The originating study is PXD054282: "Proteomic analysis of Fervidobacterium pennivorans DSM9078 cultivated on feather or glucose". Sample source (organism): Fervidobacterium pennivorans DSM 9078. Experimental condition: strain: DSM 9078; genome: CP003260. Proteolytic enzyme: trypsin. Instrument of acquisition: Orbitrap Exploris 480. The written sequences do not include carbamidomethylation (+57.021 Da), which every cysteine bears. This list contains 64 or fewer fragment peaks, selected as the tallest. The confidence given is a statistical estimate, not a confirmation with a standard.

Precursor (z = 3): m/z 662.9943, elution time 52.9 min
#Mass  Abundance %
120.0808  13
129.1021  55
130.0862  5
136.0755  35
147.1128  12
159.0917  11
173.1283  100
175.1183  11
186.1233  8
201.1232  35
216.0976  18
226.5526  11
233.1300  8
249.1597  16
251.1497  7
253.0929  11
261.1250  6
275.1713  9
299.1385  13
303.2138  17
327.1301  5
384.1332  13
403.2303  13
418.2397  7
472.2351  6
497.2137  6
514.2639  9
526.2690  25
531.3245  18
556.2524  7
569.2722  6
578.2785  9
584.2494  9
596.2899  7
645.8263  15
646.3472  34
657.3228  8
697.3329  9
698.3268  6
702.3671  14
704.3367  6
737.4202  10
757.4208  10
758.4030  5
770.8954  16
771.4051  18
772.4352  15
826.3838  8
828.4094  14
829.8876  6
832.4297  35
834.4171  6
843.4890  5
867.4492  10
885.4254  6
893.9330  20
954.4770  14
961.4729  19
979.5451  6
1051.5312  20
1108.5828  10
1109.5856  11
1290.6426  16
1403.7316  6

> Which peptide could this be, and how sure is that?
SLMDHLGSGKEWDLDRK (0.99)

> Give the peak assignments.
* 129.1021 = y1-H2O+
* 130.0862 = y1-NH3+
* 147.1128 = y1+
* 159.0917 = immonium W
* 173.1283 = a2+
* 186.1233 = internal GK
* 201.1232 = b2+
* 251.1497 = internal HL
* 253.0929 = internal DH
* 303.2138 = y2+
* 384.1332 = internal MDH
* 418.2397 = y3+
* 472.2351 = y7-H2O++
* 497.2137 = internal LMDH
* 531.3245 = y4+
* 556.2524 = a5+
* 569.2722 = b11-H2O++
* 578.2785 = b11++
* 584.2494 = b5+
* 596.2899 = y15+++
* 645.8263 = y11++
* 646.3472 = y5+
* 657.3228 = parent-NH3+++
* 697.3329 = b6+
* 702.3671 = y12++
* 770.8954 = y13++
* 828.4094 = y14++
* 832.4297 = y6+
* 885.4254 = y15-NH3++
* 893.9330 = y15++
* 961.4729 = y7+
* 1290.6426 = y11+
* 1403.7316 = y12+